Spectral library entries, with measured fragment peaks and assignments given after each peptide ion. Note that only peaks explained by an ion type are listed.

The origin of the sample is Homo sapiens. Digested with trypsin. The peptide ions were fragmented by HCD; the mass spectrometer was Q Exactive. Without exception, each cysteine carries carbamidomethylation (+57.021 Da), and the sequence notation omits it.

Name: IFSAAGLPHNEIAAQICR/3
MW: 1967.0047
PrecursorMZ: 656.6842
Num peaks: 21
233.1674 86 a2
261.1635 33 b2
287.1398 15 internal SAAG
330.1850 11 b3-H2O
478.2074 10 internal PHNE
606.3109 26 y10++
646.3235 14 y11-NH3++
654.8344 100 y11++
718.3768 30 y6
739.8889 12 y13++
740.3867 15 y13++ 13C
775.4155 28 y14++
810.9149 14 y15++
811.4149 18 y15++ 13C
831.4654 20 y7
854.4445 62 y16++
927.9700 17 y17++
960.4938 17 y8
1074.5488 46 y9
1211.6053 15 y10
1308.6710 78 y11
Confidence: very high, 99%